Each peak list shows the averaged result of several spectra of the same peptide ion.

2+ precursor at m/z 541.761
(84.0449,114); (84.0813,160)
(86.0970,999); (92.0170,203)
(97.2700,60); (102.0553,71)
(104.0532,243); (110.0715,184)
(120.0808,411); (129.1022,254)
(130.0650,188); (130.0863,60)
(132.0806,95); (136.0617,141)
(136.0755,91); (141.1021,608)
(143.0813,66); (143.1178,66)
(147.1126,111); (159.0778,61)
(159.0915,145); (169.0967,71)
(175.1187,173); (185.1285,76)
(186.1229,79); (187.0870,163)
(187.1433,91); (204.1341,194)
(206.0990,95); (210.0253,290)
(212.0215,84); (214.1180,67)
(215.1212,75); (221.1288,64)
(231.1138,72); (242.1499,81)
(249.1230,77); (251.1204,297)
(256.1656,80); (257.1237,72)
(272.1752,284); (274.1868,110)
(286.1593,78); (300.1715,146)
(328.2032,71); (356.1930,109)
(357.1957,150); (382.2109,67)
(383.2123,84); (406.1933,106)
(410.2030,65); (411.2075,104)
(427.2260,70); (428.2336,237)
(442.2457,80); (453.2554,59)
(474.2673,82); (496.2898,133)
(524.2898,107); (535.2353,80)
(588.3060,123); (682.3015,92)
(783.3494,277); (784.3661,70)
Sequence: LWTFESDGK
Reliability: very high
Also possible: none close
Calculated monoisotopic mass: 1081.5080 Da | Bond coverage: 6 of 8
Ion assignments: L/I immonium = 86.0970, F immonium = 120.0808, a2 = 272.1752, y7 = 783.3494, y1-H2O = 129.1022, y2 = 204.1341, K-NH3 immonium = 84.0813, b2 = 300.1715, W immonium = 159.0915, E-H2O immonium = 84.0449, y1 = 147.1126, y4 = 406.1933, y6 = 682.3015, y5 = 535.2353, y2-H2O = 186.1229, E immonium = 102.0553, y7 iso1 = 784.3661, y1-NH3 = 130.0863

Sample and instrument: The sample is from Escherichia coli. Fragmentation method: HCD.